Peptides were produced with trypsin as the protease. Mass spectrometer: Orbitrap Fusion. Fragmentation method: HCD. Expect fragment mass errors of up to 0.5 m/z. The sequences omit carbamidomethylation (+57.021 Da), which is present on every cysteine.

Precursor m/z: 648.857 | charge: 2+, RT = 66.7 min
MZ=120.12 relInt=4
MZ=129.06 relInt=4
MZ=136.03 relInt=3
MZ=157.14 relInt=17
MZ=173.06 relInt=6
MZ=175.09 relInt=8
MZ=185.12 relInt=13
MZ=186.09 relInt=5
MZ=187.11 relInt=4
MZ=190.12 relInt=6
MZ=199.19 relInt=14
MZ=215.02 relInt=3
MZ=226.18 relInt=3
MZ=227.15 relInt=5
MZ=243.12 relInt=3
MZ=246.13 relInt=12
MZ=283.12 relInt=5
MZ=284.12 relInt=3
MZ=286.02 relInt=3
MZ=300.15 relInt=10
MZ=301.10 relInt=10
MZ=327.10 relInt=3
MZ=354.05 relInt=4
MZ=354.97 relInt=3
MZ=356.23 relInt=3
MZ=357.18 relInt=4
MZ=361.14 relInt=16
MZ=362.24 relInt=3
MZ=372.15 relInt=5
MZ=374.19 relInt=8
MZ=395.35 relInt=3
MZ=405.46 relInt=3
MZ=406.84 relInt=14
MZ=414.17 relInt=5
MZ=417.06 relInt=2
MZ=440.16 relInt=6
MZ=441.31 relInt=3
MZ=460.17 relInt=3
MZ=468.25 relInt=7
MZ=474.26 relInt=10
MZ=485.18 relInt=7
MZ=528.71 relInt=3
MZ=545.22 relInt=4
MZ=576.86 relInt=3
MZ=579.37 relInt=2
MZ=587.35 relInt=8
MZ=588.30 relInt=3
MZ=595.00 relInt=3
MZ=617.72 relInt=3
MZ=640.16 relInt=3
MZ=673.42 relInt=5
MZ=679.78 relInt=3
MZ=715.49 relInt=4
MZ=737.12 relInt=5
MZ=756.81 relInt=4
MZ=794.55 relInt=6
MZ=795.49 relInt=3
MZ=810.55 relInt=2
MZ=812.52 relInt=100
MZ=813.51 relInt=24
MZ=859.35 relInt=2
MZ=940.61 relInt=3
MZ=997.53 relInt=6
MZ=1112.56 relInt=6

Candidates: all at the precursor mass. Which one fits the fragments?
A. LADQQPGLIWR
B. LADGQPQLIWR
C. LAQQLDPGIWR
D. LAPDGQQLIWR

Choose B, LADGQPQLIWR. Matching b and y ions: 8 for A, 14 for B, 7 for C and 7 for D.

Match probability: 0.99
Annotation:
m/z 157.14: a2
m/z 175.09: y1
m/z 185.12: b2
m/z 300.15: b3
m/z 357.18: b4
m/z 361.14: y2
m/z 362.24: y2 13C
m/z 406.84: y6++
m/z 468.25: b5-NH3
m/z 474.26: y3
m/z 485.18: b5
m/z 587.35: y4
m/z 588.30: y4 13C
m/z 715.49: y5
m/z 812.52: y6
m/z 813.51: y6 13C
m/z 940.61: y7
m/z 997.53: y8
m/z 1112.56: y9